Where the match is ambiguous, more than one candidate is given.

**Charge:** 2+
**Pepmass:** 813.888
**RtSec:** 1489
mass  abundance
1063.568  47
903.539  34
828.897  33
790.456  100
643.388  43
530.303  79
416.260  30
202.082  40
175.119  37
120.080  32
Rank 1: NSNTM[Oxidation]C[Carbamidomethyl]IFINQIR, very high, 99%
Modifications: oxidation on M5 and carbamidomethylation on C6 | Share of listed intensity explained: 93% | Cleavages seen: 8 of 12 | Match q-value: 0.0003
Peak identities: y(6) = 790.46 | y(4) = 530.30 | y(8) = 1063.57 | y(5) = 643.39 | b(2) = 202.08 | y(1) = 175.12 | y(7) = 903.54 | F immonium = 120.08 | y(3) = 416.26

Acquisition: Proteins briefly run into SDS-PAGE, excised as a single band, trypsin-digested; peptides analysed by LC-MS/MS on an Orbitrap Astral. The sample: material: biological traces on historical clothing; extract: SDS-PAGE single band, trypsin digest. Proteins were subjected to digestion with trypsin. Spectra were acquired on Orbitrap Astral.